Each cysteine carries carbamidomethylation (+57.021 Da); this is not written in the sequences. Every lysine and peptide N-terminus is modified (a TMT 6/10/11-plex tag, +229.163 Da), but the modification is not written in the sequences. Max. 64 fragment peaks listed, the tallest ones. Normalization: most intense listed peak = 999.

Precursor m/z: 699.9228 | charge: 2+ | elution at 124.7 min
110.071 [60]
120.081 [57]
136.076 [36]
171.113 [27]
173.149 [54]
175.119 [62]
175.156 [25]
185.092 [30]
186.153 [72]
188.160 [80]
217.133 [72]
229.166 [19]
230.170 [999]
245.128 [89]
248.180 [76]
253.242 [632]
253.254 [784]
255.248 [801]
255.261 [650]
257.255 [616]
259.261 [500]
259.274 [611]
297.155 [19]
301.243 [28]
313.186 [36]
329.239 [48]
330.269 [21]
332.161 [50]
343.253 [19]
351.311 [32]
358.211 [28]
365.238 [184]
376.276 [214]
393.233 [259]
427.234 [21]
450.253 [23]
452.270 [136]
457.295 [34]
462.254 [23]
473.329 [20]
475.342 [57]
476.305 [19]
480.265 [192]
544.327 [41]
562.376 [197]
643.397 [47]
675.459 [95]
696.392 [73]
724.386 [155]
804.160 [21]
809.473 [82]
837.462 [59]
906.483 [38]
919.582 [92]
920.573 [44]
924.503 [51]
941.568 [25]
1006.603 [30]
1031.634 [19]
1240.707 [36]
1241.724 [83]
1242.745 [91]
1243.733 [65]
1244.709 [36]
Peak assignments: 120.081 Imm-F, 136.076 Imm-Y, 230.170 whole tag, 332.161 int(SPF), 358.211 int(PFI), 365.238 a1, 376.276 y1, 393.233 b1, 452.270 a2, 462.254 b2-H2O, 475.342 y2, 480.265 b2, 562.376 y3, 675.459 y4, 696.392 a4, 724.386 b4, 809.473 a5, 837.462 b5, 906.483 b6-H2O, 919.582 y6, 924.503 b6, 1006.603 y7
Interpretation: YSPFISVK
Certainty: firm
Monoisotopic mass: 1397.8324 Da
Precursor mass error: -1.0 ppm
Matched intensity: 34%
Backbone bonds with an ion: 6 of 7
Residues whose order the peaks leave open: P3-F4

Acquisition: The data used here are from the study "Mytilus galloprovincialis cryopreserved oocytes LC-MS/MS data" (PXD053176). Organism(s): Mytilus galloprovincialis. Sample conditions: material: oocytes; multiplexed conditions: seawater control, DMSO 1.5 M, ethylene glycol 1.5 M, each cryoprotectant with flash freezing or monitored slow freezing; fraction: 7. Protease used: trypsin. The instrument used was LTQ Orbitrap Elite.